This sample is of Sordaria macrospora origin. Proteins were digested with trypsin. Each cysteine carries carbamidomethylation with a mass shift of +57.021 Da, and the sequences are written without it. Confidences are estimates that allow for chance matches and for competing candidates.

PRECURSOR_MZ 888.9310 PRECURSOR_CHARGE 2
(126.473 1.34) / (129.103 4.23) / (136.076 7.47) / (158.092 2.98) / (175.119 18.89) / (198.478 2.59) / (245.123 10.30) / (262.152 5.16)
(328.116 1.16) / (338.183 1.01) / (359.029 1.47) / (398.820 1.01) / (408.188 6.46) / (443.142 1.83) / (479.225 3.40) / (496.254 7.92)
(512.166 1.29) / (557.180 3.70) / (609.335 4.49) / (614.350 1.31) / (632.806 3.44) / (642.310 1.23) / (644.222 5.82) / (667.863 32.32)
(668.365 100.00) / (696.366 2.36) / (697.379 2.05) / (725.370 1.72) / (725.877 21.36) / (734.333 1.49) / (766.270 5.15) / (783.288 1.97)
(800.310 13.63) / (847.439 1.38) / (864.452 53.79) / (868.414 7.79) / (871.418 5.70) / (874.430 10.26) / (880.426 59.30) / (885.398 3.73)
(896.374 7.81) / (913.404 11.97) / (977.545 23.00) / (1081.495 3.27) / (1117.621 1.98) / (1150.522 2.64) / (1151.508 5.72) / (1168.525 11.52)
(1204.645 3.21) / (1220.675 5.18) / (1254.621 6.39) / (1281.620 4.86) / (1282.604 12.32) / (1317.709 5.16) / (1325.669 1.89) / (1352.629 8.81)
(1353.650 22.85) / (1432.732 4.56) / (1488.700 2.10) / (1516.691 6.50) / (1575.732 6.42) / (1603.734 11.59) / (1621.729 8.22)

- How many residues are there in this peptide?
  The peptide is 16 residues long.

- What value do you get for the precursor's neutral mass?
  It comes to 1775.847 Da, via (m/z − 1.00728) × 2.

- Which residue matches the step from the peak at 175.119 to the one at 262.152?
  Delta = 87.033; match: serine (S) (residue mass 87.032).

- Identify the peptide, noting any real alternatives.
  (pyro)-QSEDNSRLPASIAYSR
Estimated probability: 99%

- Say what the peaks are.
  175.119	y1
262.152	y2
496.254	y4
609.335	y5
696.366	y6
864.452	y8
977.545	y9
1220.675	y11
667.863	y12^2
725.370	y13^2
328.116	b3
443.142	b4
557.180	b5
644.222	b6
800.310	b7
913.404	b8
1081.495	b10
1168.525	b11
1281.620	b12
1352.629	b13
158.092	y1-NH3
245.123	y2-NH3
408.188	y3-NH3
479.225	y4-NH3
847.439	y8-NH3
1317.709	y12-NH3
1432.732	y13-NH3
783.288	b7-NH3
896.374	b8-NH3
1150.522	b11-H2O
1151.508	b11-NH3
632.806	b12-NH3^2
880.426	precursor-NH3^2
136.076	imm Y

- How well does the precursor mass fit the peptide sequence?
  The calculated m/z comes out at 888.9292, for an error of +2.0 ppm.